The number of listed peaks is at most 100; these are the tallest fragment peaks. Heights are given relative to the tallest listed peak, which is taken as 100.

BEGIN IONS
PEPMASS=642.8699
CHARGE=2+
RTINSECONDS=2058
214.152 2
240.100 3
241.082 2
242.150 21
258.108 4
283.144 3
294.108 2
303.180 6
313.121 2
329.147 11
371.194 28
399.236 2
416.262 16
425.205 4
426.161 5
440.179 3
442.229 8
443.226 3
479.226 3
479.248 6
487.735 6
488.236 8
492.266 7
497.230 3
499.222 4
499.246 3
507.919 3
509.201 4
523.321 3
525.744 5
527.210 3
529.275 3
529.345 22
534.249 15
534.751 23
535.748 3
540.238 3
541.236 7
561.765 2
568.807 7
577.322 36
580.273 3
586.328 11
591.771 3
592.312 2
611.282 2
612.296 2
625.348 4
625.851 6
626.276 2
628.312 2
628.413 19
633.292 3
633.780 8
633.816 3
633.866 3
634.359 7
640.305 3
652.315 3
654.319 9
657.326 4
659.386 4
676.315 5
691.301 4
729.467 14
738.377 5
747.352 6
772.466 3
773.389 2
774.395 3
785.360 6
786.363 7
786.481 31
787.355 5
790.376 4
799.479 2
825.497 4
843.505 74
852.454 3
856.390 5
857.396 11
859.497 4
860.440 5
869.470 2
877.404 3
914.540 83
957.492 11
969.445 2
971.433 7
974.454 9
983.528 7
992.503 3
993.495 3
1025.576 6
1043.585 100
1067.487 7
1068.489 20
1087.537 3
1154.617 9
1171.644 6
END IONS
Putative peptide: IQEAGGTVLIQR, near certain
Calculated mass: 1283.7197 Da | Mass error: +4.3 ppm | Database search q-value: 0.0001 | Order not fixed by the main ion series: Q11-R12
Matched peaks:
1043.585: y(10)
914.540: y(9)
843.505: y(8)
577.322: y(11)-H2O++
786.481: y(7)
371.194: b(3)
529.345: y(4)
242.150: b(2)
628.413: y(5)
416.262: y(3)
729.467: y(6)
586.328: y(11)++
329.147: internal QEA
1154.617: y(11)-NH3
442.229: b(4)
634.359: parent-NH3++
1025.576: y(10)-H2O
303.180: y(2)
1171.644: y(11)
738.377: b(8)-H2O
657.326: b(7)
258.108: internal QE
825.497: y(8)-H2O
425.205: b(4)-NH3
499.246: b(5)
240.100: internal QE-H2O
852.454: b(9)-NH3
633.866: parent-H2O++
399.236: y(3)-NH3
869.470: b(9)
214.152: a(2)

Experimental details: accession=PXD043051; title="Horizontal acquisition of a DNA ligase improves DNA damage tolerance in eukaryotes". This one is from Adineta vaga. Recorded for this sample: material: whole animal soluble protein extract. Protease: trypsin. Spectra were acquired on timsTOF Pro.